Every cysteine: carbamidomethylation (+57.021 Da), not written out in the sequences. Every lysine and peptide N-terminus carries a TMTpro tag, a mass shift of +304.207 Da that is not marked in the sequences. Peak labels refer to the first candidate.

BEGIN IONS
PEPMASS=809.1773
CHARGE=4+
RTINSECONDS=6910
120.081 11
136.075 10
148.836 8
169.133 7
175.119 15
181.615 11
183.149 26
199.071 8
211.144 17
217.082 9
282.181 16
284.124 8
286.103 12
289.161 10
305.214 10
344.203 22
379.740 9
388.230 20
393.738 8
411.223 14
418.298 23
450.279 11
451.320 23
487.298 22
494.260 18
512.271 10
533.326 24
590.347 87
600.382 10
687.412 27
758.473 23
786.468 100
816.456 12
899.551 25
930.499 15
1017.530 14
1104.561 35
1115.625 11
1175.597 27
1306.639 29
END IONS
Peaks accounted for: [(175.119, "y1"), (289.161, "y2"), (388.230, "y3"), (487.298, "y4"), (600.382, "y5"), (816.456, "y7"), (930.499, "y8"), (1017.530, "y9"), (1104.561, "y10"), (1175.597, "y11"), (1306.639, "y12"), (418.298, "b1"), (533.326, "b2"), (590.347, "b3"), (786.468, "b5"), (899.551, "b6"), (1115.625, "b8"), (758.473, "a5"), (183.149, "internal PI-CO"), (199.071, "internal SE-H2O"), (211.144, "internal PI"), (217.082, "internal SE"), (282.181, "internal PIA"), (411.223, "internal PIAE"), (512.271, "internal PIAET"), (305.214, "tag ion")]
Suggested sequence: IDGPVISESTPIAETIMASSNESLVVNR [confident]
Calculated monoisotopic mass: 3232.6822 Da | Backbone bonds with an ion: 17 of 27 | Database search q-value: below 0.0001

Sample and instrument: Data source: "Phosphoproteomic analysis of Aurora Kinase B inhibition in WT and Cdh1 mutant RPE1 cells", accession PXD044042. Sample from Homo sapiens. Experimental condition: strain: RPE1; material: cells; tmt mix: wild type and Cdh1 mutant, barasertib and untreated. Proteins were proteolysed with trypsin. Note that the data were acquired on Orbitrap Eclipse with HCD fragmentation.